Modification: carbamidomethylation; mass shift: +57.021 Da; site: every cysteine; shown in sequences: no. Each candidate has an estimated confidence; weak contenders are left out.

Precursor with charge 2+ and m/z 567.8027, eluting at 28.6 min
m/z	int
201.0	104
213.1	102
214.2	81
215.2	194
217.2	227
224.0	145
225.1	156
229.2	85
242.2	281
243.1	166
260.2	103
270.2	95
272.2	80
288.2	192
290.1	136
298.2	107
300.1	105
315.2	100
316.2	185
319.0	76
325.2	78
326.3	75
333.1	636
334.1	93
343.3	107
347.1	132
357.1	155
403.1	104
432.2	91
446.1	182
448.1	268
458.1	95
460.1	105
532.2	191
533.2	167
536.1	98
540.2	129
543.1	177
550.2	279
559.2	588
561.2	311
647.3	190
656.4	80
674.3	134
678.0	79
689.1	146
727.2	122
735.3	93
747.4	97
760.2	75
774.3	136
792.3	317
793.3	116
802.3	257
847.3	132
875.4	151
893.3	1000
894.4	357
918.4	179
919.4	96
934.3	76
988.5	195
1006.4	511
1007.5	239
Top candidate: KLTGCEIWK
Est. probability: 0.99
Modified residues: only the fixed ones; Monoisotopic mass: 1133.5903 Da; Precursor error: +0.5 ppm; Share of listed intensity explained: 44%; Backbone bonds with an ion: 8 of 8; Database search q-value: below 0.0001; Source protein: N-(5'-phosphoribosyl)anthranilate isomerase (trpF, P20167); Order not shown by the fragments: none
Peak identities: 893.3: y7; 333.1: y2; 1006.4: y8; 894.4: y7 13C; 792.3: y6; 242.2: b2; 802.3: b7; 1007.5: y8 13C; 988.5: b8; 288.2: y4^2; 446.1: y3; 225.1: b2-NH3; 224.0: b2-H2O; 774.3: y6-H2O or a7; 793.3: y6 13C; 343.3: b3; 315.2: a3; 735.3: y5; 325.2: b3-H2O

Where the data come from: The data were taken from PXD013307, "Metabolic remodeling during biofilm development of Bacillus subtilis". Organism of origin: Bacillus subtilis subsp. subtilis NCIB 3610 = ATCC 6051 = DSM 10. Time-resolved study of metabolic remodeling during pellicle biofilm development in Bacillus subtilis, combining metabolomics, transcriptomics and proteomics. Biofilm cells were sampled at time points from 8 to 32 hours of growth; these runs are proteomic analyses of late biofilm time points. Experimental condition: strain: NCIB 3610; material: pellicle biofilm cells; time: 28 h. The protease here was trypsin. The data were collected using HCD fragmentation. Fragment tolerance: 0.5 m/z.